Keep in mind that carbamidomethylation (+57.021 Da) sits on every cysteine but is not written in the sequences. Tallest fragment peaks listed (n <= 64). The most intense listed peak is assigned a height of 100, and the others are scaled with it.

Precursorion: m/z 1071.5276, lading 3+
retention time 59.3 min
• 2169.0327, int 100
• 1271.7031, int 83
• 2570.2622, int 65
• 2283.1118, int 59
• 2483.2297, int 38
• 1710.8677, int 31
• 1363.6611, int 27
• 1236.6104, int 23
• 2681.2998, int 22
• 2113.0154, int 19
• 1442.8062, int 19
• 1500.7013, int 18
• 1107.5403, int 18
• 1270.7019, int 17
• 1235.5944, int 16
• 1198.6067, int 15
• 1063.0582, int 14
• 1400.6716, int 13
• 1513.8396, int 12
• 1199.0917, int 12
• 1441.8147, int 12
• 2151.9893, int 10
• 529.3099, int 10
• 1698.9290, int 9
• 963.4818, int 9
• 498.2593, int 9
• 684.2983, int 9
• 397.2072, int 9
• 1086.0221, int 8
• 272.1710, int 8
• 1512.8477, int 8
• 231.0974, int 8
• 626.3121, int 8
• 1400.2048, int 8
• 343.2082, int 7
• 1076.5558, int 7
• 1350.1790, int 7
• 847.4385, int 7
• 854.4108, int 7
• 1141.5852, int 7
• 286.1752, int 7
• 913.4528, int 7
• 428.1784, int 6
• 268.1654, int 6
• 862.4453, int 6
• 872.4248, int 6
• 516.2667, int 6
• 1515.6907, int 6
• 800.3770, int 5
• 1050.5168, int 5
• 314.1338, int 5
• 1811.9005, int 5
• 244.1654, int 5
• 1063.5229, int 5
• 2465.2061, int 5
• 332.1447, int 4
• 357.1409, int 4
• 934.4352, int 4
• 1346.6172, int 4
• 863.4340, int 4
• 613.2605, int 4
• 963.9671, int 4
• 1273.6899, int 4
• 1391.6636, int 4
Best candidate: ALTETQSSLLGGENTPLHQGAGSTGFESVAPR 0.90
Modifications: none
Elemental formula: C136H218N40O50
Calculated mass: 3211.5745 Da
Explained intensity: 39%
Bond coverage: 15 of 31
Protein: Pre-mRNA-splicing factor cef-1 (SMACR_07056, A0A8S8ZFW7)
Protein positions: 381-412
Species: Sordaria macrospora
Observed mass: 3211.561 Da
Peak labels: {"268.1654": "b3-H2O", "272.1710": "y2", "286.1752": "b3", "314.1338": "int(TET-H2O)", "332.1447": "int(TET)", "343.2082": "y3", "397.2072": "b4-H2O", "498.2593": "b5-H2O", "516.2667": "b5", "529.3099": "y5", "626.3121": "b6-H2O", "800.3770": "b8-H2O", "862.4453": "y8", "913.4528": "b9-H2O", "963.4818": "y9", "1050.5168": "y10", "1107.5403": "y11", "1141.5852": "b12-NH3", "1235.5944": "y13", "1346.6172": "y14-NH3", "1363.6611": "y14", "1500.7013": "y15", "1710.8677": "y17", "1811.9005": "y18", "2151.9893": "y22-NH3", "2169.0327": "y22", "2465.2061": "y25-NH3"}

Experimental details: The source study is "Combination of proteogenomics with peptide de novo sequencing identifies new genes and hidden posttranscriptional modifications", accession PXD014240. Source organism: Sordaria macrospora. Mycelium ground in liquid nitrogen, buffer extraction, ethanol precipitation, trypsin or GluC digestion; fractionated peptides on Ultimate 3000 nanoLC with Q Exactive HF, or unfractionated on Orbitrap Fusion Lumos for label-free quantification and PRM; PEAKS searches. Experimental condition: strain: R19027 (wild type); genotype: wild type; genome: PRJNA391581; material: mycelium; time: 7 days; medium: BMM liquid medium; method: trypsin digestion, pH 8. The proteins were cleaved with trypsin.